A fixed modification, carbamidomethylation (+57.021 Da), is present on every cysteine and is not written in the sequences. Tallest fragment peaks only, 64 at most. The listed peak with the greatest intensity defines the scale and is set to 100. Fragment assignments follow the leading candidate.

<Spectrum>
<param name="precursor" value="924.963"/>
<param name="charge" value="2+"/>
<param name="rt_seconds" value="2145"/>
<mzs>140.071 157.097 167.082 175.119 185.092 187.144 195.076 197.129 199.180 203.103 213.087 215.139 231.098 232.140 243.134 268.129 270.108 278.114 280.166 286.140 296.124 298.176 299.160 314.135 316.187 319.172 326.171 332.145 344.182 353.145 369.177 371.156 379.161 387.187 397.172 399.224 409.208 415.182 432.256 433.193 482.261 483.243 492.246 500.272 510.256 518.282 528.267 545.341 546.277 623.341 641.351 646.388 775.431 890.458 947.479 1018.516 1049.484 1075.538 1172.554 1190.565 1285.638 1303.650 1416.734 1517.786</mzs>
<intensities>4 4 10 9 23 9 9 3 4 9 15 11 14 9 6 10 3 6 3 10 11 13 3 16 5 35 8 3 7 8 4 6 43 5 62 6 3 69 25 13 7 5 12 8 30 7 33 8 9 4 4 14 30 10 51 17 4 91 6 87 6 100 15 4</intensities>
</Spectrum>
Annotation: 175.119: y1+, 232.140: y2+, 319.172: y3+, 432.256: y4+, 545.341: y5+, 646.388: y6+, 775.431: y7+, 890.458: y8+, 947.479: y9+, 1018.516: y10+, 1075.538: y11+, 1190.565: y12+, 1303.650: y13+, 1416.734: y14+, 1517.786: y15+, 231.098: b2+, 332.145: b3+, 433.193: b4+, 546.277: b5+, 1172.554: y12-H2O+, 1285.638: y13-H2O+, 213.087: b2-H2O+, 314.135: b3-H2O+, 415.182: b4-H2O+, 528.267: b5-H2O+, 641.351: b6-H2O+, 203.103: a2+, 518.282: a5+, 187.144: TI-CO internal, 197.129: TI-H2O internal, 215.139: TI internal, 286.140: IDG internal, 298.176: TTI-H2O internal, 316.187: TTI internal, 326.171: ETI-H2O internal, 344.182: ETI internal, 399.224: IIDG internal
Leading candidate: ETTTIIDGAGDETIISGR, 0.99
PTMs: none
Elemental formula: C76H129N21O32
Theoretical neutral mass: 1847.9113 Da
Precursor neutral mass: 1847.911 Da
Residues the ladder does not order: E1-T2

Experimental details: This sample is of Aliivibrio salmonicida LFI1238 origin. The sample: strain: LFI1238; medium: minimal medium with 1% beta-chitin as sole carbon source; time: mid-exponential phase. The protease used was trypsin. Spectra from Q Exactive, fragmentation method HCD.